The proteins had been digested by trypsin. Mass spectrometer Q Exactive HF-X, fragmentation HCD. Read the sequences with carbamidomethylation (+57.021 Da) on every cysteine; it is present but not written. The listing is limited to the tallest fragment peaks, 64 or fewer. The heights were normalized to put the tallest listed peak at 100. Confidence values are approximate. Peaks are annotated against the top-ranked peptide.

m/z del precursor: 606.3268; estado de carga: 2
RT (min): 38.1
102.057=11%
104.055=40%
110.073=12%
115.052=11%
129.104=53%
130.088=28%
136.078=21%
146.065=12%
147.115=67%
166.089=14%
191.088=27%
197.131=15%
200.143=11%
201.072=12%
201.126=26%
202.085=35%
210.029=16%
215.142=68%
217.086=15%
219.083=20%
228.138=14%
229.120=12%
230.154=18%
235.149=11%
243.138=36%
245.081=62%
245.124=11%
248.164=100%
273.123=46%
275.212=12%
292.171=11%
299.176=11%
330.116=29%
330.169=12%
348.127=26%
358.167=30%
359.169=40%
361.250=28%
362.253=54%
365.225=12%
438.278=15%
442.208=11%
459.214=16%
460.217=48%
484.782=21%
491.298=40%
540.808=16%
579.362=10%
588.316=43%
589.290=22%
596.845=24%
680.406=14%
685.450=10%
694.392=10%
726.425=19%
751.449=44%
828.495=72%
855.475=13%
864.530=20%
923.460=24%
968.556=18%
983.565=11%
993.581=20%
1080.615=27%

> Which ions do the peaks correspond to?
147.115 = y1+ +K, 275.212 = y2+ +K, 438.278 = y3+ +Y, 680.406 = y5+ +EI, 751.449 = y6+ +A, 864.530 = y7+ +I, 993.581 = y8+ +E, 1080.615 = y9+ +S, 540.808 = y9++, 219.083 = b2+ +MS, 348.127 = b3+ +E, 129.104 = y1-H2O+, 130.088 = y1-NH3+, 201.072 = b2-H2O+, 330.116 = b3-H2O+, 191.088 = a2+, 330.169 = int SEI, 102.057 = Imm-E, 104.055 = Imm-M, 136.078 = Imm-Y

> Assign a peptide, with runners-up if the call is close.
MSEIAEIYKK
Confidence: 0.90
Other possibilities: none

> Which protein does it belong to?
DUF1798 domain-containing protein (BTBSAS_210021, A0A1D2K9D3, Brochothrix thermosphacta), residues 44 to 53.